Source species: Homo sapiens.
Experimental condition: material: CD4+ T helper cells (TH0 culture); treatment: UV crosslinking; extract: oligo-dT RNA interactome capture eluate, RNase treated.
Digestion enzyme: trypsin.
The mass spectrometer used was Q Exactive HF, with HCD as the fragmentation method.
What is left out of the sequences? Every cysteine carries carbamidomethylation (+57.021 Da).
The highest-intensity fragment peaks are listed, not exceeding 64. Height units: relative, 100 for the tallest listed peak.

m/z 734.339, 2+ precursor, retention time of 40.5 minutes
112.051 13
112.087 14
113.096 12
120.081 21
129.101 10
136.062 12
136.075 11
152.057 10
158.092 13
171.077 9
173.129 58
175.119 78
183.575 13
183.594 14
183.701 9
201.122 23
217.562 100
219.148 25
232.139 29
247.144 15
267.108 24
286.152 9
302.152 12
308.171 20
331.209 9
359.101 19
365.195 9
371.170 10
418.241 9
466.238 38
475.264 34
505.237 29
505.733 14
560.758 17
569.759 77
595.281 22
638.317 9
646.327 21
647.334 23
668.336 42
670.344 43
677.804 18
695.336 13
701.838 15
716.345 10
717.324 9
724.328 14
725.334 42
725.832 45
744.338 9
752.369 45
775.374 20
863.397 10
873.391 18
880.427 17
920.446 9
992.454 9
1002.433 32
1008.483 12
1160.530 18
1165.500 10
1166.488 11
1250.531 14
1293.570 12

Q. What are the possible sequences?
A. SIEEREEEYQR
Estimated confidence: 95%

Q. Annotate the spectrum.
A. 175.119 is y1 | 569.759 is y8(2+) | 173.129 is a2 | 725.832 is p-17(2+) | 725.334 is p-18(2+) | 466.238 is y3 | 1002.433 is b8 | 505.237 is y7(2+) | 201.122 is b2 | 595.281 is y4 | 873.391 is b7 | 560.758 is y8-18(2+) | 1250.531 is y9-17 | 112.087 is immonium R-17 | 724.328 is y5 | 158.092 is y1-17 | 1293.570 is b10 | 136.075 is immonium Y | 1165.500 is b9 | 992.454 is y7-17 | 744.338 is b6 | 286.152 is y2-17